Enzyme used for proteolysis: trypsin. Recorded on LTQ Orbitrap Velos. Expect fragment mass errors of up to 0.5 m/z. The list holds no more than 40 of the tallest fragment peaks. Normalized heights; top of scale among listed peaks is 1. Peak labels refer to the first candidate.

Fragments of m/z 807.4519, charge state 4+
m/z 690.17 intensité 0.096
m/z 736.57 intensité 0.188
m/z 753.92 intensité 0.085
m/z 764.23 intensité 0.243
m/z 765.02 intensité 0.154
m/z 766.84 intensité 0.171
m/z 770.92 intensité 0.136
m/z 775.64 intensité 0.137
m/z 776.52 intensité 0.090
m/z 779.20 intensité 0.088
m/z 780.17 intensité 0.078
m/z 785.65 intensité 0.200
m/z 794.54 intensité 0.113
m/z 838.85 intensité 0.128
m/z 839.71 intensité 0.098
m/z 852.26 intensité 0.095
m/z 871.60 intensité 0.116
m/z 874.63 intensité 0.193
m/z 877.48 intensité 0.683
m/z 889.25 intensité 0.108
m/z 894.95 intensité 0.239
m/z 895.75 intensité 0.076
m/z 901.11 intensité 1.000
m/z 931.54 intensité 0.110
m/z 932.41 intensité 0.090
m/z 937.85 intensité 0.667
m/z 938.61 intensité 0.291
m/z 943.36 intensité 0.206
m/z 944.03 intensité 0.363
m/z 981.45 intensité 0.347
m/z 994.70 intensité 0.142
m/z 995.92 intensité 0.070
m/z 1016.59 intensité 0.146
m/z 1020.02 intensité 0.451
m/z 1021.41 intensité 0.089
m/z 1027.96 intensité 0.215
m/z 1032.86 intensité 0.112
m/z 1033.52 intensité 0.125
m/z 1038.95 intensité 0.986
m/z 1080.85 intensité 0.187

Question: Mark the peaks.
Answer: y16^2 874.63, y19^2 +GNL 1016.59, y21^2 +GA 1080.85, y25^3 877.48, y26^3 +A 901.11, y28^3 +LQ 981.45, y30^3 +GD 1038.95, y8 or y27-18^3 937.85

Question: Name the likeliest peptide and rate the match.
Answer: IGDLQAFQGHGAGNLAGLKGRLDYLSSLKVK [99%]

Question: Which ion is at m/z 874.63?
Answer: The signal at m/z 874.63 is annotated y16^2: the last 16 residues (AGLKGRLDYLSSLKVK), charge 2+.

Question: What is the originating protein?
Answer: Amino acid transporter heavy chain SLC3A2 (SLC3A2, P08195), residues 227 to 257.

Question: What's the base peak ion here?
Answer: The ion y26^3 gives the peak at m/z 901.11; it corresponds to the last 26 residues (AFQGHGAGNLAGLKGRLDYLSSLKVK), charge 3+.